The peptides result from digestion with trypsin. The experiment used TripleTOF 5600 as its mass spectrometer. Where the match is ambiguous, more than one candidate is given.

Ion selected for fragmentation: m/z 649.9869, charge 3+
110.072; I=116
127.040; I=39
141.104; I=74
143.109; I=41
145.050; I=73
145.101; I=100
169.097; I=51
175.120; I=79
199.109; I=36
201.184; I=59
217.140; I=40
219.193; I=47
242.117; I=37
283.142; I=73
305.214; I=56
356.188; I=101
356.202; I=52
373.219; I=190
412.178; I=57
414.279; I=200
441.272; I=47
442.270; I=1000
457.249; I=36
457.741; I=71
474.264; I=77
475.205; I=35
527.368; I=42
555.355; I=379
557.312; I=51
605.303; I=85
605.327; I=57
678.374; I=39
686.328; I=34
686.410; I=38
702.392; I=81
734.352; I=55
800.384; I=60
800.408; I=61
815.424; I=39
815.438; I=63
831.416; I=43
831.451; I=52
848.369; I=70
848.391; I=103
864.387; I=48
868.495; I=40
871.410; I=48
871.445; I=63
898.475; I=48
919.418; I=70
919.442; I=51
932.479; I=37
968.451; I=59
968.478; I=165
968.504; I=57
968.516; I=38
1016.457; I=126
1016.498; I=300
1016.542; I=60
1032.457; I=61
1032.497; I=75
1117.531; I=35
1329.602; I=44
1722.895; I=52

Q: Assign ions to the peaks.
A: y1 +R = 175.120 | y3 +PT = 373.219 | y4 +T = 474.264 | y5 +M = 605.303 | y6 +E = 734.352 | y7 +N = 848.391 | y8 +A = 919.442 | y9 +P = 1016.498 | y10 +T = 1117.531 | b1 +[iTRAQ8plex]-H = 442.270 | b2 +L = 555.355 | b3 +M[Oxidation] = 702.392 | b5 +ET = 932.479 | y3-NH3 = 356.188 | y4-NH3 = 457.249 | y12-CH4SO = 1329.602 | b5-H2O(2+) = 457.741 | a1 = 414.279 | a2 = 527.368 | int. PA-CO = 141.104 | int. PA = 169.097 | int. TP = 199.109 | int. PAN = 283.142 | imm(H) = 110.072 | intact tag = 305.214

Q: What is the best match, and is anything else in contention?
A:
1. [iTRAQ8plex]-HLM[Oxidation]ETPANEMTPTR, secure

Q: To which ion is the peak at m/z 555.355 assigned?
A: Peak m/z 555.355 -> b2: the first 2 residues (HL), charge 1+.